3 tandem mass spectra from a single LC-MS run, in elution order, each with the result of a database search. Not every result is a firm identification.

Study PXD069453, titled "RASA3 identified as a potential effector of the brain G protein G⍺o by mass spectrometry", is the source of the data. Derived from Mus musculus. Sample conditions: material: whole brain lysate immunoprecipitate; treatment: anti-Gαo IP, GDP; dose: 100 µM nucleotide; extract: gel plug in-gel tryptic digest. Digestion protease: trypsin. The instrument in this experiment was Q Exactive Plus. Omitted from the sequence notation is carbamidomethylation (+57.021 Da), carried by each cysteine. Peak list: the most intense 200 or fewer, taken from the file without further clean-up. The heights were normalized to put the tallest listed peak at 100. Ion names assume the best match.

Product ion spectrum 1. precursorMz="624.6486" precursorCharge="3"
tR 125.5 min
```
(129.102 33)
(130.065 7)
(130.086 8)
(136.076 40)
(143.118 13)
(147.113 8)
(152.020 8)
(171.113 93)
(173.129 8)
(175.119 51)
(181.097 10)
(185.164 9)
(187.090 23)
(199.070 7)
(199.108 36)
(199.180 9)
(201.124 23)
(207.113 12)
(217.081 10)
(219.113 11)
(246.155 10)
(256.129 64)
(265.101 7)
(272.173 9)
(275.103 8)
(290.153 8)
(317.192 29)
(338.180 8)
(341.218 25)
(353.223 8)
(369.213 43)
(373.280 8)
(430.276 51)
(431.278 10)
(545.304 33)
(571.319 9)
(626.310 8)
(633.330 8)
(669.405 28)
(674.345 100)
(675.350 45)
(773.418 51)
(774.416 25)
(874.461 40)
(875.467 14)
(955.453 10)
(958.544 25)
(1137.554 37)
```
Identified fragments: 175.119 is y1; 246.155 is y2; 317.192 is y3; 430.276 is y4; 545.304 is y5; 674.345 is y6; 773.418 is y7; 874.461 is y8; 199.108 is b2; 256.129 is b3; 369.213 is b4; 181.097 is b2-H2O; 171.113 is a2; 341.218 is a4; 173.129 is int IS-CO; 199.070 is int SE-H2O; 201.124 is int IS; 217.081 is int SE; 431.278 is y4 13C; 675.350 is y6 13C; 774.416 is y7 13C; 875.467 is y8 13C
Possible peptides:
* [+42.0106]-GVGIISEGNETVEDIAAR - 85%
* none of these - 15%

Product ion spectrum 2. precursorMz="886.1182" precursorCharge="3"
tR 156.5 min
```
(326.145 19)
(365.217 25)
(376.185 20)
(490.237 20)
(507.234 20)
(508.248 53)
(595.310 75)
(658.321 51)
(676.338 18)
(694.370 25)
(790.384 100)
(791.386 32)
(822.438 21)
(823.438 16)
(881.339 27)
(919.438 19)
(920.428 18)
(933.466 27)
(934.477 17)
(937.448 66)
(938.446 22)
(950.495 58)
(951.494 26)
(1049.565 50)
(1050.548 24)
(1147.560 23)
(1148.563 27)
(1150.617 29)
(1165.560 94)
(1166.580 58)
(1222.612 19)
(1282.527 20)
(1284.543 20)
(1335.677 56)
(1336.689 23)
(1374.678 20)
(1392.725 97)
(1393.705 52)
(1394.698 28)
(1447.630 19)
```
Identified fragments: 365.217 is y3; 595.310 is y5; 694.370 is y6; 822.438 is y7; 950.495 is y8; 1049.565 is y9; 1150.617 is y10; 1335.677 is y13; 1392.725 is y14; 508.248 is b5; 676.338 is b7; 790.384 is b8; 937.448 is b9; 1050.548 is b10; 1165.560 is b11; 933.466 is y8-NH3; 1374.678 is y14-H2O; 490.237 is b5-H2O; 658.321 is b7-H2O; 919.438 is b9-H2O; 920.428 is b9-NH3; 1147.560 is b11-H2O; 376.185 is int FLD; 791.386 is b8 13C; 823.438 is y7 13C; 938.446 is b9 13C; 951.494 is y8 13C; 1148.563 is b11-H2O 13C; 1336.689 is y13 13C
Possible peptides:
* [+42.0106]-LHGGTPANFLDVGGGATVQQVTEAFK - 90%

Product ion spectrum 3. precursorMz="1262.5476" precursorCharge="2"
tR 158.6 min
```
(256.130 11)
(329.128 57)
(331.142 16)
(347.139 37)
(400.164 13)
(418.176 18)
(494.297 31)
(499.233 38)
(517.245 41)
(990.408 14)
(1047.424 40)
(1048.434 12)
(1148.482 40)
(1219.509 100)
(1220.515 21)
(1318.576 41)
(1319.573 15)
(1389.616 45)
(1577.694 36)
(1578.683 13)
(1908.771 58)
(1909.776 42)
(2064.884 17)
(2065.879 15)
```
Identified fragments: 990.408 is y7; 1047.424 is y8; 1148.482 is y9; 1219.509 is y10; 1318.576 is y11; 1389.616 is y12; 1577.694 is y14; 1908.771 is y17; 2064.884 is y19; 347.139 is b3; 517.245 is b5; 329.128 is b3-H2O; 499.233 is b5-H2O; 331.142 is int CLG; 418.176 is int SCLG; 1048.434 is y8 13C; 1220.515 is y10 13C; 1319.573 is y11 13C; 1909.776 is y17 13C; 2065.879 is y19 13C
Possible peptides:
* VSCLGVTDDGMAVATGSWDS[+79.9663]FLR - 80%
* VSCLGVTDDGMAVATGS[+79.9663]WDSFLR - 10%